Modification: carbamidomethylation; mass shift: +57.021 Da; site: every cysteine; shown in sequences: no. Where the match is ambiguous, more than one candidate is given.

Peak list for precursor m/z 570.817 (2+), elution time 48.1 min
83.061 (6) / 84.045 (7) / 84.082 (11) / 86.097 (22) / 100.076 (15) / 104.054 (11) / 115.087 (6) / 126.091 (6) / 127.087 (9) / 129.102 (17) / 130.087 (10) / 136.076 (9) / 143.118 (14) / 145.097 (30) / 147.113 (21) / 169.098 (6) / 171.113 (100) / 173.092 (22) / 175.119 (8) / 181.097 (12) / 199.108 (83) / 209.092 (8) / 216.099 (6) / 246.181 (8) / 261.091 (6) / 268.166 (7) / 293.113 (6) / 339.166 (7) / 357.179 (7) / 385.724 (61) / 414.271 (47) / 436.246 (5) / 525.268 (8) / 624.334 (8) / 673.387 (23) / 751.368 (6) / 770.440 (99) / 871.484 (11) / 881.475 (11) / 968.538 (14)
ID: ATPTPTSAPAVK, 99%
Modified residues: none
Formula: C50H85N13O17
Theoretical neutral mass: 1139.6186 Da
Bond coverage: 7 of 11
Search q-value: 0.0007
Organism: Glycine max
Measured neutral mass: 1139.619 Da
Order not shown by the fragments: A1-T2, T6-A8, P9-A10
Fragment assignments: 84.082 [K-NH3 immonium], 129.102 [y1-H2O], 130.087 [y1-NH3], 143.118 [internal AV-CO], 145.097 [a2], 147.113 [y1], 169.098 [internal AP], 171.113 [internal AV], 173.092 [b2], 181.097 [internal TP-H2O], 199.108 [internal TP], 246.181 [y2], 268.166 [internal PAV], 357.179 [internal PTSA], 385.724 [y8++], 414.271 [y4], 436.246 [y9++], 525.268 [internal PTSAPA], 673.387 [y7], 770.440 [y8], 871.484 [y9], 968.538 [y10]

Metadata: The material is from Glycine max. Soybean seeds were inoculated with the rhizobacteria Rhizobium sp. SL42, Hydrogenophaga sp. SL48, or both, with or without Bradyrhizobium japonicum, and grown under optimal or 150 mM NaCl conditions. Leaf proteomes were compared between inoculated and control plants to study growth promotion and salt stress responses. The peptides come from proteins digested with trypsin. Acquisition instrument: Q Exactive HF.